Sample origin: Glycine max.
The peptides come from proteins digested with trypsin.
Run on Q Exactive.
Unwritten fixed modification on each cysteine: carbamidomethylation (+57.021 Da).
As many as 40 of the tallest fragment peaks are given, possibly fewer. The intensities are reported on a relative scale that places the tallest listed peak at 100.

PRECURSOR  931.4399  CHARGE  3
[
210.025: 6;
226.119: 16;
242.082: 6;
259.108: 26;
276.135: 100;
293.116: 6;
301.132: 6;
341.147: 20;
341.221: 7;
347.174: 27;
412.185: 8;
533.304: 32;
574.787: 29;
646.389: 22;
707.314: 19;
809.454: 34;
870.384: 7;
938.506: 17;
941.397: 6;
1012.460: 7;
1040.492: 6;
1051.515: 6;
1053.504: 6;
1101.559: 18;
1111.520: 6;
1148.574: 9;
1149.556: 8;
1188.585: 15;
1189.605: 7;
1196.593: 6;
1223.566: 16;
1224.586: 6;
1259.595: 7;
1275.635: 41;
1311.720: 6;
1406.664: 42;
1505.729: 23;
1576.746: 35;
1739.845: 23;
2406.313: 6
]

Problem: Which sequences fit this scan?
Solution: FQAPQDAGTHYAVMSSYEYLSTGLR
Posterior probability: 99%

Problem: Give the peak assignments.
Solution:
276.135: b2+
1406.664: y12+
1275.635: y11+
1576.746: y14+
809.454: y7+
533.304: y5+
347.174: b3+
259.108: b2-NH3+
1505.729: y13+
1739.845: y15+
646.389: y6+
341.147: internal-PQD
1101.559: y9+
938.506: y8+
1223.566: y22++
226.119: internal-PQ
1188.585: y10+
412.185: internal-APQD
301.132: internal-HY
1053.504: y19++
293.116: internal-YE